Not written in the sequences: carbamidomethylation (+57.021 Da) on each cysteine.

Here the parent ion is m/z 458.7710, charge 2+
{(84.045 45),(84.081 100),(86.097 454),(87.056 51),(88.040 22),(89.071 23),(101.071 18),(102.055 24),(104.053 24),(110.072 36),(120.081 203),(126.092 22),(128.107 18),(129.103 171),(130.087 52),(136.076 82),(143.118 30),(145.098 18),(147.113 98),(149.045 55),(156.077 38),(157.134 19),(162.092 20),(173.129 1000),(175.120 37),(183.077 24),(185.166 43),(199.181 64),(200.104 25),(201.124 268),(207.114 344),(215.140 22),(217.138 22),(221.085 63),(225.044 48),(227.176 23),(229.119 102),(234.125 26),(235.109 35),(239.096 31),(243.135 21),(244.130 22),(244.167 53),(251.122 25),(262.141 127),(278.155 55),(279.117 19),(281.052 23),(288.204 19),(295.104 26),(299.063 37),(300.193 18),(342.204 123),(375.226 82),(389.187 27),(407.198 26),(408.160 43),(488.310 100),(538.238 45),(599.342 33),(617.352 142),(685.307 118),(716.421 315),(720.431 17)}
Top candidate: SLVELIDK (near certain)
Modifications: none | Elemental formula: C41H73N9O14 | Calculated monoisotopic mass: 915.5277 Da | Precursor mass error: -0.3 ppm | Share of listed intensity explained: 65% | Bonds covered: 6 of 7 | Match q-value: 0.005 | Neutral mass: 915.527 Da
Peak annotations: 84.045 = immonium E-H2O, 84.081 = immonium K-NH3, 86.097 = immonium L/I, 88.040 = immonium D, 102.055 = immonium E, 129.103 = y1-H2O, 130.087 = y1-NH3, 147.113 = y1, 173.129 = a2, 199.181 = int. LI-CO, 201.124 = b2, 215.140 = int. EL-CO, 227.176 = int. LI, 229.119 = int. VE, 243.135 = int. EL, 244.130 = y2-H2O, 262.141 = y2, 300.193 = b3, 342.204 = int. LVE, 375.226 = y3, 488.310 = y4, 599.342 = y5-H2O, 617.352 = y5, 716.421 = y6

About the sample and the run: Proteins extracted from anaerobic cultures, FASP trypsin digestion (30 kDa filters), desalted; 1 µg peptides on XSelect CSH C18 nanoLC, 90 min gradient, Orbitrap Fusion DDA, HCD MS2 at 30,000 resolution, 5 m/z isolation window. Conditions of this sample: organism: mouse cecal microbiota; treatment: 100% U-13C glucose labelling; medium: deoxygenated M9 medium with 0.3 g/L sodium thioglycolate; setting: anaerobic incubation. Proteolysis: trypsin. Note that the data were acquired on Orbitrap Fusion Lumos with HCD fragmentation.